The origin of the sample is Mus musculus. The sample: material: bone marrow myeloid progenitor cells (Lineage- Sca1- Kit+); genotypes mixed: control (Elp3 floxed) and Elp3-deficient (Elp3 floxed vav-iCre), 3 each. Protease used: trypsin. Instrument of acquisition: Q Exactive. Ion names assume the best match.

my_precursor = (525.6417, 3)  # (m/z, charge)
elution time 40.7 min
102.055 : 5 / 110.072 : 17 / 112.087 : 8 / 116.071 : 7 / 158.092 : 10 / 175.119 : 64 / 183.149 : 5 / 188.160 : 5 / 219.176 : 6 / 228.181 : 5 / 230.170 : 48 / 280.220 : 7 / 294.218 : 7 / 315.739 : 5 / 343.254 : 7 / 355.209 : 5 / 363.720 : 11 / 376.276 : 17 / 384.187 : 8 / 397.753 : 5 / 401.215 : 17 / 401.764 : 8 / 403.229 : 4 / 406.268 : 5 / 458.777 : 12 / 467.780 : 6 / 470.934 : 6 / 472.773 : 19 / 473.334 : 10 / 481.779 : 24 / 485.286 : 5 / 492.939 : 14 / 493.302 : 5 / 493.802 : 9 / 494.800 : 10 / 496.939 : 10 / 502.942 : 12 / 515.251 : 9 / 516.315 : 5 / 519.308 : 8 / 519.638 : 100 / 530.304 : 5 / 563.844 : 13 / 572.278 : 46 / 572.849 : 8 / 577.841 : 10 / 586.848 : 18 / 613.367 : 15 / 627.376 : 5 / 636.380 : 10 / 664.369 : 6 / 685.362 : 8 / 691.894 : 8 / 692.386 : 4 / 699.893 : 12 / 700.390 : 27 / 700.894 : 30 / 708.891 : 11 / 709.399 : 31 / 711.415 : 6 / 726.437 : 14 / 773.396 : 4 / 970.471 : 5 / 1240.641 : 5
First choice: no confident match
Measured neutral mass: 1573.903 Da